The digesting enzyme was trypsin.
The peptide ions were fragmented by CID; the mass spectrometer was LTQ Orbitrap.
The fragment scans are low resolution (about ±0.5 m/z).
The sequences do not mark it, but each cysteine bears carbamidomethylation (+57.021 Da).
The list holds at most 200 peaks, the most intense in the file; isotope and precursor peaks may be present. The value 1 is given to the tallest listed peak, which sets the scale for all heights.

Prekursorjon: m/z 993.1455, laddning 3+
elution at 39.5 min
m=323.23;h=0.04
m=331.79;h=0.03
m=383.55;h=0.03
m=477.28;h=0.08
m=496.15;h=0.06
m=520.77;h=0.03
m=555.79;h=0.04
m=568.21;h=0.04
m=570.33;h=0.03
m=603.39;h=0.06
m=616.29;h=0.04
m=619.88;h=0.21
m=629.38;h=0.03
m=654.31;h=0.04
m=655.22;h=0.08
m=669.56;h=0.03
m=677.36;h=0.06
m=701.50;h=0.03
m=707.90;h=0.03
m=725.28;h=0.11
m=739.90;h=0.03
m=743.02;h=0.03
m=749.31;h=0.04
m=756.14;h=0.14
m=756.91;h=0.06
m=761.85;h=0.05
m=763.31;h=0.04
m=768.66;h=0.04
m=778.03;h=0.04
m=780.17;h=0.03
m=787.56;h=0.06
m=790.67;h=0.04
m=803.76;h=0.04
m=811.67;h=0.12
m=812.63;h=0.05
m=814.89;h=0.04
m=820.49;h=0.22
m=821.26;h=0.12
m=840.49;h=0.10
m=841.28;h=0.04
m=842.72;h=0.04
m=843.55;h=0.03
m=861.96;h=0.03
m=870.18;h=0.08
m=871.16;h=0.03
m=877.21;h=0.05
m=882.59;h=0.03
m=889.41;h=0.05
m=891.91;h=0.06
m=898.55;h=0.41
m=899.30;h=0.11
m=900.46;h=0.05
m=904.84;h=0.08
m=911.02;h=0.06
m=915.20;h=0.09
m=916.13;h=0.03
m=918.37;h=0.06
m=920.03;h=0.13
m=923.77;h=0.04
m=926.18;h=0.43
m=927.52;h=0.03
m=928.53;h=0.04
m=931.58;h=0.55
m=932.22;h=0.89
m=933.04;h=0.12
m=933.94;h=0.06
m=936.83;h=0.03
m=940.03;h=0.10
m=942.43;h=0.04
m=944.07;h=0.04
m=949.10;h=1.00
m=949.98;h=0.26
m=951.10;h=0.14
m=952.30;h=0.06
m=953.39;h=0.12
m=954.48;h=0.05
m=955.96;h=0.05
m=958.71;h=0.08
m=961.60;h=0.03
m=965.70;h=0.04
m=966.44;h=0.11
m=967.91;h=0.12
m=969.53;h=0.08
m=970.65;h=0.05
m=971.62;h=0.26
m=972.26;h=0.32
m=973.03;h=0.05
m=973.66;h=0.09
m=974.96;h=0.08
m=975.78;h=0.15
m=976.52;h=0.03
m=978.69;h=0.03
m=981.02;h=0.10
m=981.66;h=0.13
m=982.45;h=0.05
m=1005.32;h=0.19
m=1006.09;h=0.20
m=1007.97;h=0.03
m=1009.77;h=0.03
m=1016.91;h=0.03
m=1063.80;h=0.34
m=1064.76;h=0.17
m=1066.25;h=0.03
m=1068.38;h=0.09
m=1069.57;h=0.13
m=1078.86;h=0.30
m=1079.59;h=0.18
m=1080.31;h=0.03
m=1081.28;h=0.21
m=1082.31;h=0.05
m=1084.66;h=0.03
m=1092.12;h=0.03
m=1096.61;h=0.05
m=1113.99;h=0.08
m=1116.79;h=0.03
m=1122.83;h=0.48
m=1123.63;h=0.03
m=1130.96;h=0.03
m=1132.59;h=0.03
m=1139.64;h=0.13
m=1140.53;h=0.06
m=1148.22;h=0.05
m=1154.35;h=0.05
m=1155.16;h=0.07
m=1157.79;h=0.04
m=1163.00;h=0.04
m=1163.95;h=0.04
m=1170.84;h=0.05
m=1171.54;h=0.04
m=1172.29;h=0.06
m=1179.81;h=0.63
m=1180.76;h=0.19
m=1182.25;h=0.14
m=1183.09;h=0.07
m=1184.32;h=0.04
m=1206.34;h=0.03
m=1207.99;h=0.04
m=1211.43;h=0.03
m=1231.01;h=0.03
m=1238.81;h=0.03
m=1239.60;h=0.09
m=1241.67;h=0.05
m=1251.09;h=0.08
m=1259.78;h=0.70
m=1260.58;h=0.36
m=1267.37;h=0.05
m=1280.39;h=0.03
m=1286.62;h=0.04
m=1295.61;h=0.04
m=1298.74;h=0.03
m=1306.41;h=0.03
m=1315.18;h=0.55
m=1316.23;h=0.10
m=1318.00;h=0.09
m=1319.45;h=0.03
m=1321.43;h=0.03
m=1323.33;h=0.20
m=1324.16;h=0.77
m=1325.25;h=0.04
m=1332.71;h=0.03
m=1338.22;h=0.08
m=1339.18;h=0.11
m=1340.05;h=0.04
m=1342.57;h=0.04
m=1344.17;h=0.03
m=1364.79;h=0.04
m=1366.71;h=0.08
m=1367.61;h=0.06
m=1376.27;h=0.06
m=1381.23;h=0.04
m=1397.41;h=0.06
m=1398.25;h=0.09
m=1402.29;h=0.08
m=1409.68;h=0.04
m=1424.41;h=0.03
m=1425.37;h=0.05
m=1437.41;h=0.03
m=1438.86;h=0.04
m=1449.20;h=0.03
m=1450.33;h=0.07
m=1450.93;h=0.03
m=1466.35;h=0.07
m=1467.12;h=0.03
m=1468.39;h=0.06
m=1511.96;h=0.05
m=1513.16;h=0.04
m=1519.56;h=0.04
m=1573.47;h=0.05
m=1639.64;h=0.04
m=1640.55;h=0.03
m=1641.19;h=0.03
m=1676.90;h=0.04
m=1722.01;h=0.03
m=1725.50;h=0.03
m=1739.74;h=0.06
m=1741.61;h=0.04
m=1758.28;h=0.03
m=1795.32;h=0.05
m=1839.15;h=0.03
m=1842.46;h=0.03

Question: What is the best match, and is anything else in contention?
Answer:
1) ALM(+15.99)QCNSFITGVQSADVADLDASALHAR (prob. 0.99)

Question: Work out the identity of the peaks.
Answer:
- y(6), 654.31
- y(7) +A, 725.28
- y(8) +D, 840.49
- y(9) +L, 953.39
- y(10) +D, 1068.38
- y(11) +A, 1139.64
- y(12)++ +V, 619.88
- y(16)++, 820.49
- y(18)++ +GV, 898.55
- y(19)++ +T, 949.10
- y(20)++ +I, 1005.32
- y(21)++ +F, 1078.86
- y(22)++ +S, 1122.83
- y(23)++ +N, 1179.81
- y(24)++ +C, 1259.78
- y(26)+++ +M(+15.99)Q, 932.22
- y(27)+++ +L, 969.53
- b(9), 1081.28
- b(11) +TG, 1239.60
- b(16), 1739.74
- b(17)++ +V, 920.03
- b(20)++ +ADL, 1069.57
- b(27)++, 1402.29
- y(19)-H2O++, 940.03
- y(9) isotope, 954.48
- b(9) isotope, 1082.31
- y(11) isotope, 1140.53

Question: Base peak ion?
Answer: m/z 949.10 is identified as y(19)++, representing the last 19 residues (TGVQSADVADLDASALHAR), charge 2+.

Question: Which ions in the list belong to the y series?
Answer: y6, y7, y8, y9, y10, y11, y12, y16, y18, y19, y20, y21, y22, y23, y24, y26 and y27.

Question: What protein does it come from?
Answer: PepF/M3 family oligoendopeptidase (C8U37_109111, A0A2T5IKJ4), residues 68 to 95.